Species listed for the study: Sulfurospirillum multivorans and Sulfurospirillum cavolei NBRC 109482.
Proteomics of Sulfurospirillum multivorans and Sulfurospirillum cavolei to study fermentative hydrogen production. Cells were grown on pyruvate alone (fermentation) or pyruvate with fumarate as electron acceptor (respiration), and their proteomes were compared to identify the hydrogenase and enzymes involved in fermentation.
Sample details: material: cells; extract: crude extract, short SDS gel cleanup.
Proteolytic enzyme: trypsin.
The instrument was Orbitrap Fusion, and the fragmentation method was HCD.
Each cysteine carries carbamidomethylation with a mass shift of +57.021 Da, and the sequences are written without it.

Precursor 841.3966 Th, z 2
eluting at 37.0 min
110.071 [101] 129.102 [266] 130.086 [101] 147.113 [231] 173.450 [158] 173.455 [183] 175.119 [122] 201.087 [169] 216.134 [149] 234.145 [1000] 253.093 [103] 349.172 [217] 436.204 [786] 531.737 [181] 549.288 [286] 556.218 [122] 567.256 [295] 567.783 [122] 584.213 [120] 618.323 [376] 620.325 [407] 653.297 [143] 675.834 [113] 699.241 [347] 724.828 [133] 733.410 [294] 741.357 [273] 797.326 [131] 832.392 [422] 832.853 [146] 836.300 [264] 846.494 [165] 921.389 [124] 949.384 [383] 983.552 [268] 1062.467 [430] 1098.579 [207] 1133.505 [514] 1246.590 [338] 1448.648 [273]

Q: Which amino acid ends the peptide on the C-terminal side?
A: It is lysine (K).

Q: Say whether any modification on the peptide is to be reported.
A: No modification to report.

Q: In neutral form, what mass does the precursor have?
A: The value is 1680.779 Da, the product of (m/z − 1.00728) and 2.

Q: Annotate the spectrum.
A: y_1 = 147.113, y_2 = 234.145, y_3 = 349.172, y_4 = 436.204, y_5 = 549.288, y_6 = 620.325, y_7 = 733.410, y_8 = 846.494, y_9 = 983.552, y_10 = 1098.579, y_11^2+ = 618.323, y_12^2+ = 675.834, y_13^2+ = 741.357, b_2 = 201.087, b_5 = 584.213, b_6 = 699.241, b_7 = 836.300, b_8 = 949.384, b_9 = 1062.467, b_9^2+ = 531.737, b_10 = 1133.505, b_10^2+ = 567.256, b_11 = 1246.590, b_13 = 1448.648, b_13^2+ = 724.828, y_1-H2O = 129.102, y_1-NH3 = 130.086, y_2-H2O = 216.134, a_5 = 556.218, a_8 = 921.389, precursor-H2O^2+ = 832.392, internal DH = 253.093, Imm-H = 110.071

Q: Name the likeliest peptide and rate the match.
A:
1. AEMDHDHLLAISDSK (near certain, 99%)

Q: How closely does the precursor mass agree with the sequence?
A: Theoretical m/z 841.3961; mass error +0.5 ppm.

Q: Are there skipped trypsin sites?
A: It has none.

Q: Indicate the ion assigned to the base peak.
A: The peak at m/z 234.145 comes from y_2, that is, the last 2 residues (SK), charge 1+.

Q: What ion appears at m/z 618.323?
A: What appears at m/z 618.323 is y_11^2+, namely the last 11 residues (HDHLLAISDSK), charge 2+.